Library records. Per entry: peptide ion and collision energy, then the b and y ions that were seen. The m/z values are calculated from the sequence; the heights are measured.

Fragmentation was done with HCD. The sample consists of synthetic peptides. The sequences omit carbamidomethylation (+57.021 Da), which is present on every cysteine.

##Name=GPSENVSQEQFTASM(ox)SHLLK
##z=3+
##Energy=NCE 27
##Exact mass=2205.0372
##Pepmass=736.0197
'147.113' '19' [y1],
'155.081' '19' [b2],
'242.114' '14' [b3],
'260.197' '14' [y2],
'371.156' '5' [b4],
'416.223' '5' [y7^2],
'485.199' '10' [b5],
'502.266' '14' [y9^2],
'584.267' '29' [b6],
'597.372' '5' [y5],
'639.829' '5' [y11^2],
'704.350' '19' [y12^2],
'768.380' '14' [y13^2],
'799.358' '10' [b8],
'811.896' '100' [y14^2],
'831.439' '33' [y7],
'861.430' '29' [y15^2],
'902.476' '43' [y8],
'918.451' '48' [y16^2],
'982.973' '19' [y17^2],
'1003.524' '48' [y9],
'1026.489' '43' [y18^2],
'1150.593' '29' [y10]

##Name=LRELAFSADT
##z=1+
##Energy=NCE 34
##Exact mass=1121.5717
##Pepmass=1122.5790
'235.092' '1' [y2],
'270.192' '10' [b2],
'393.162' '1' [y4],
'399.235' '12' [b3],
'512.319' '6' [b4],
'540.230' '2' [y5],
'583.356' '7' [b5],
'730.425' '6' [b6],
'817.457' '4' [b7],
'888.494' '6' [b8],
'1003.521' '100' [b9],
'1009.495' '2' [y9]

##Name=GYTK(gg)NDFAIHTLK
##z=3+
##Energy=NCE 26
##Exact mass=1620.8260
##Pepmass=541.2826
'147.113' '6' [y1],
'221.092' '15' [b2],
'260.197' '2' [y2],
'306.197' '5' [y5^2],
'322.140' '4' [b3],
'341.716' '6' [y6^2],
'361.245' '6' [y3],
'415.250' '13' [y7^2],
'498.303' '14' [y4],
'529.785' '7' [y9^2],
'611.388' '16' [y5],
'650.854' '25' [y10^2],
'678.321' '2' [b5],
'682.425' '26' [y6],
'701.378' '100' [y11^2],
'793.348' '11' [b6],
'829.493' '5' [y7],
'944.520' '3' [y8],
'1011.453' '4' [b8],
'1058.563' '5' [y9]

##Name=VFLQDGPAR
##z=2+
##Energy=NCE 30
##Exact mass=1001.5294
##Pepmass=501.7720
'175.119' '15' [y1],
'247.144' '52' [b2],
'322.162' '3' [y6^2],
'343.209' '5' [y3],
'360.228' '6' [b3],
'378.704' '8' [y7^2],
'400.230' '44' [y4],
'452.238' '5' [y8^2],
'515.257' '49' [y5],
'643.316' '68' [y6],
'756.400' '100' [y7],
'757.388' '32' [b7],
'903.468' '19' [y8]

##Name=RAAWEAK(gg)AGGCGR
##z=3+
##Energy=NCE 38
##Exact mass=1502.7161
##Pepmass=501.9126
'175.119' '6' [y1],
'228.146' '1' [b2],
'232.140' '4' [y2],
'299.183' '6' [b3],
'392.171' '2' [y3],
'410.198' '3' [y7^2],
'449.193' '10' [y4],
'464.243' '3' [b7^2],
'485.262' '14' [b4],
'506.214' '76' [y5],
'577.251' '100' [y6],
'614.305' '41' [b5],
'685.342' '32' [b6],
'819.389' '8' [y7],
'890.426' '5' [y8],
'927.480' '1' [b7]

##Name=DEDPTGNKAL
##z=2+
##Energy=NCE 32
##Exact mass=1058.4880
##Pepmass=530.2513
'132.102' '18' [y1],
'203.139' '8' [y2],
'245.077' '82' [b2],
'331.234' '12' [y3],
'350.703' '53' [y7^2],
'360.104' '29' [b3],
'408.217' '6' [y8^2],
'445.277' '4' [y4],
'502.298' '23' [y5],
'603.346' '22' [y6],
'700.399' '100' [y7],
'729.269' '3' [b7],
'815.426' '25' [y8],
'928.401' '7' [b9]

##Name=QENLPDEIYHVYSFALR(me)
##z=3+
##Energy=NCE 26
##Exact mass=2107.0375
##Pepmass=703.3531
'189.135' '2' [y1],
'258.108' '7' [b2],
'372.151' '2' [b3],
'485.235' '2' [b4],
'503.777' '2' [y8^2],
'585.309' '3' [y9^2],
'607.356' '4' [y5],
'641.851' '2' [y10^2],
'706.372' '6' [y11^2],
'763.886' '4' [y12^2],
'770.420' '11' [y6],
'812.412' '100' [y13^2],
'868.954' '8' [y14^2],
'869.488' '10' [y7],
'925.975' '17' [y15^2],
'990.497' '3' [y16^2],
'1006.547' '5' [y8],
'1169.610' '2' [y9]

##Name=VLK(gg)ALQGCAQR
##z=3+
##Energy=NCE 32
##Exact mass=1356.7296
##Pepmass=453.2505
'175.119' '15' [y1],
'213.160' '13' [b2],
'267.626' '5' [y4^2],
'303.178' '8' [y2],
'374.215' '23' [y3],
'455.298' '3' [b3],
'526.335' '8' [b4],
'534.245' '18' [y4],
'573.296' '10' [y9^2],
'591.267' '100' [y5],
'639.419' '10' [b5],
'719.325' '32' [y6],
'832.409' '27' [y7],
'903.447' '21' [y8]

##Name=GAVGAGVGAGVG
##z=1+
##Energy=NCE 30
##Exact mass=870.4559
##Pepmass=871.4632
'228.134' '20' [b3],
'285.156' '100' [b4],
'356.193' '38' [b5],
'360.188' '19' [y5],
'413.214' '100' [b6],
'459.256' '19' [y6],
'512.283' '62' [b7],
'516.278' '27' [y7],
'569.304' '43' [b8],
'640.341' '25' [b9],
'644.336' '18' [y9],
'697.363' '48' [b10],
'743.405' '10' [y10],
'796.431' '16' [b11]